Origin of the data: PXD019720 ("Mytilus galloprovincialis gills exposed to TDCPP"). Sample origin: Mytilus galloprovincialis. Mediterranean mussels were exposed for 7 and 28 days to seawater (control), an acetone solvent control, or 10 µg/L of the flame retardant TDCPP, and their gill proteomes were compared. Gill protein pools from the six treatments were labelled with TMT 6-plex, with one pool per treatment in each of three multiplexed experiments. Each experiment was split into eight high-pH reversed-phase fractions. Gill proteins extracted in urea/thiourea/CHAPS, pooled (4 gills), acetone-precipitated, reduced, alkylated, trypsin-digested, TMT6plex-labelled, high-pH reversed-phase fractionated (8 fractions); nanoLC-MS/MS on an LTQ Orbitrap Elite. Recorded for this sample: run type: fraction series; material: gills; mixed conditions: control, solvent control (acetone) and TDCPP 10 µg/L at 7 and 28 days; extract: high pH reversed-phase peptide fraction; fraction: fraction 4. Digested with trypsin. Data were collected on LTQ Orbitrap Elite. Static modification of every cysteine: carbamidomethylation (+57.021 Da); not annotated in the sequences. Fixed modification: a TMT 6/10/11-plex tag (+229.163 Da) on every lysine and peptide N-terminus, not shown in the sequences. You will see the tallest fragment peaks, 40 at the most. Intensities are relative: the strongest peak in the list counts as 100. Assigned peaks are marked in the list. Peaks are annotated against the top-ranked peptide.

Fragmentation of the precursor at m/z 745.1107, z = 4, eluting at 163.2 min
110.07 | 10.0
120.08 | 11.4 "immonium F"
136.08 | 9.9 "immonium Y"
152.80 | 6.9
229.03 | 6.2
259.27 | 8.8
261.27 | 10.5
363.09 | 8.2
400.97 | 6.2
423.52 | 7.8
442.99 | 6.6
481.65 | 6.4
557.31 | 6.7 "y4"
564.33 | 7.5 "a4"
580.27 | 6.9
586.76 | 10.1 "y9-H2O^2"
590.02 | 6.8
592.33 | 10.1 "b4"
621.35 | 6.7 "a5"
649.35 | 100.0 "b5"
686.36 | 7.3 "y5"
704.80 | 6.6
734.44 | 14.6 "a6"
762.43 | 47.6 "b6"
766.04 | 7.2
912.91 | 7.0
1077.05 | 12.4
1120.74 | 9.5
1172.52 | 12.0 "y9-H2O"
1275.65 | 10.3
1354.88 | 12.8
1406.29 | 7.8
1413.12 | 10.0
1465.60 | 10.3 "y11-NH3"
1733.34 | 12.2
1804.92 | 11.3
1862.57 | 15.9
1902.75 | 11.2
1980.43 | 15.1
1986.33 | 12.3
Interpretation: AYGAGILSSFGEIEYCQTDEPERR (60%); else something else (40%)
Observed mass: 2976.414 Da